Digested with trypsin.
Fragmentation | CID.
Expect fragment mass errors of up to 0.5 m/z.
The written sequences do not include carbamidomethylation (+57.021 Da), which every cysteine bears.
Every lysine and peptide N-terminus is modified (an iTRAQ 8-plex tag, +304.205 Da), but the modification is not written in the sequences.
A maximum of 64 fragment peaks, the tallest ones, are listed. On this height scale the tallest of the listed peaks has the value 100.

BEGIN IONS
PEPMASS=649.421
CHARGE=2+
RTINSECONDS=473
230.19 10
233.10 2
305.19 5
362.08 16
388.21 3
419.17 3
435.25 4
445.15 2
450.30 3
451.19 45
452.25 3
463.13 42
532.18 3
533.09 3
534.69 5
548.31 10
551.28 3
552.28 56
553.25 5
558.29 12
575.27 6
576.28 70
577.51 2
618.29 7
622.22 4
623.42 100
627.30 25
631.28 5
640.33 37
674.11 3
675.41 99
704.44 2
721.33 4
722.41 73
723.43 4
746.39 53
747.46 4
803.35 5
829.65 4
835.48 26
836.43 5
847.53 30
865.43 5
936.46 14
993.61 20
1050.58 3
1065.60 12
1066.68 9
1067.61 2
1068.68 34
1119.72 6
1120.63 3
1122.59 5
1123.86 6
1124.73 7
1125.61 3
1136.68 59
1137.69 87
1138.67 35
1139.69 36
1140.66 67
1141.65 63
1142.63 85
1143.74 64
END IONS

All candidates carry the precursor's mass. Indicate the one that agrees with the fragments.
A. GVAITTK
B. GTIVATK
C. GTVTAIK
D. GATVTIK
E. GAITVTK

B: GTIVATK. The counts of b and y ions that match are 8 for A, 12 for B, 6 for C, 6 for D and 7 for E.

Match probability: 0.99
Ions assigned: 451.19 [y1]; 552.28 [y2]; 623.42 [y3]; 722.41 [y4]; 835.48 [y5]; 936.46 [y6]; 362.08 [b1]; 463.13 [b2]; 576.28 [b3]; 675.41 [b4]; 746.39 [b5]; 847.53 [b6]; 704.44 [y4-H2O]; 445.15 [b2-H2O]; 558.29 [b3-H2O]; 435.25 [a2]; 548.31 [a3]; 640.33 [parent-H2O²⁺]; 452.25 [y1 13C]; 553.25 [y2 13C]; 723.43 [y4 13C]; 747.46 [b5 13C]; 836.43 [y5 13C]